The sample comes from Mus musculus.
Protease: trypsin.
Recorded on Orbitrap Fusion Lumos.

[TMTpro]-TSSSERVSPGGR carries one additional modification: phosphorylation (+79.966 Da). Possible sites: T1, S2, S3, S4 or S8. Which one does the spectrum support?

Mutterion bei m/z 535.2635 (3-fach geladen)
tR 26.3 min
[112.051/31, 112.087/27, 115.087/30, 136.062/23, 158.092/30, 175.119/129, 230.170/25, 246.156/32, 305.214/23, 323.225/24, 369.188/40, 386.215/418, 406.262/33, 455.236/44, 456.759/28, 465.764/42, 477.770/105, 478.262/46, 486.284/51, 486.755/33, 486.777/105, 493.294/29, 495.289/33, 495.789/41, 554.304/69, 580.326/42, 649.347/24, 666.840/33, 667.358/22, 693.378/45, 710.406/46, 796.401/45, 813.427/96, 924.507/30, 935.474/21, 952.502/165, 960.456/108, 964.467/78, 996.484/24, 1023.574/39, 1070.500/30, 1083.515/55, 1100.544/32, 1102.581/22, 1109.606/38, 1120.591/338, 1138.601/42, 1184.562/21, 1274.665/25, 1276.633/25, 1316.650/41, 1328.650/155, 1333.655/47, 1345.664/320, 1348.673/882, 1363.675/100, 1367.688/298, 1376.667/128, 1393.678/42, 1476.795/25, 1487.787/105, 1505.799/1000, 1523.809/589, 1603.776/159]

Site = S8; peptide = [TMTpro]-TSSSERVS[Phospho]PGGR. Take b4 at 667.358, b5 at 796.401 and b6 at 952.502: this evidence fits S8 and not S4. What is seen for b3 at 580.326, b5 at 796.401 and b6 at 952.502 fits S8 and does not fit S3. b3 at 580.326, b5 at 796.401 and b6 at 952.502 will fit S8 but will not fit S2.

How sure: 99%
Fragment ions: 386.215: y4; 1120.591: b8-H3PO4; 952.502: b6; 1603.776: precursor; 175.119: y1; 554.304: y6-H3PO4; 710.406: y7-H3PO4; 796.401: b5; 455.236: y5-H3PO4; 580.326: b3; 369.188: y4-NH3; 406.262: b1; 1100.544: y11-H3PO4; 158.092: y1-NH3; 924.507: a6; 493.294: b2; 112.087: imm R-NH3; 1274.665: b10-H3PO4; 649.347: b4-H2O; 305.214: cleaved tag; 667.358: b4; 935.474: b6-NH3